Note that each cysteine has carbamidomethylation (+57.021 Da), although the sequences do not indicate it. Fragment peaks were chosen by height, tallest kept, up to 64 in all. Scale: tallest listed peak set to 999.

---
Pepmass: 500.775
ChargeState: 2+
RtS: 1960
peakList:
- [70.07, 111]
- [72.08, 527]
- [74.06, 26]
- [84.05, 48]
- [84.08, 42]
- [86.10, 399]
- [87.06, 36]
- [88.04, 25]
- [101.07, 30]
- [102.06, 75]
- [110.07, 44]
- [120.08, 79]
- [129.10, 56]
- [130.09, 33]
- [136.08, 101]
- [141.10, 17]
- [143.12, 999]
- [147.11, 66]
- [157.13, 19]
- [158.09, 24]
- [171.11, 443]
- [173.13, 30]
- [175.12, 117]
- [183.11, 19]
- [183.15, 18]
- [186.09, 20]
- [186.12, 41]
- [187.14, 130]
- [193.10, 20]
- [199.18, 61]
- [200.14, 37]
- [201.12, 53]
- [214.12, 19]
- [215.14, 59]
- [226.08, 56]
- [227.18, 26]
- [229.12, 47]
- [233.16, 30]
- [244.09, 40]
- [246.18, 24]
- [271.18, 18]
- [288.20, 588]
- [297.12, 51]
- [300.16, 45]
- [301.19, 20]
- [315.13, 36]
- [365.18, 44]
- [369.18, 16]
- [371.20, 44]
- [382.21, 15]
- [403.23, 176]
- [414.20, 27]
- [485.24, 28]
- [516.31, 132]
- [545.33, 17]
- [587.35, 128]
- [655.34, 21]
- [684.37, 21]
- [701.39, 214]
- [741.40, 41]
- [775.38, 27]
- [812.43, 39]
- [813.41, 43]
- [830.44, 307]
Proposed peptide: AVENALDIR
Posterior probability: 0.99
PTMs: none | Intensity explained: 77% | Backbone bonds with an ion: 7 of 8 | Protein: Uptake hydrogenase large subunit (hoxG, P31891) | Protein positions: 89-97 | Protein's organism: Cupriavidus necator | Neutral mass: 999.535 Da | Order not shown by the fragments: A1-V2
Peak annotations: 72.08 [immonium V]; 84.05 [immonium E-H2O]; 86.10 [immonium L/I]; 87.06 [immonium N]; 88.04 [immonium D]; 102.06 [immonium E]; 143.12 [a2]; 158.09 [y1-NH3]; 171.11 [b2]; 175.12 [y1]; 186.09 [internal NA]; 201.12 [internal VE-CO]; 226.08 [internal EN-H2O]; 229.12 [internal VE]; 244.09 [internal EN]; 271.18 [y2-NH3]; 288.20 [y2]; 297.12 [internal ENA-H2O]; 300.16 [b3]; 315.13 [internal ENA]; 403.23 [y3]; 414.20 [b4]; 485.24 [b5]; 516.31 [y4]; 587.35 [y5]; 684.37 [y6-NH3]; 701.39 [y6]; 812.43 [y7-H2O]; 813.41 [y7-NH3]; 830.44 [y7]

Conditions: The sample originates from Cupriavidus necator H16. Experimental condition: strain: H16 (DSM 428); genome: GCA_000009285.2; material: whole cells; setting: chemostat steady state; medium: minimal medium, ammonium limitation (fructose carbon source); dilution rate: 0.25 per hour. Protease used: trypsin. Recorded with HCD fragmentation (instrument: Q Exactive HF).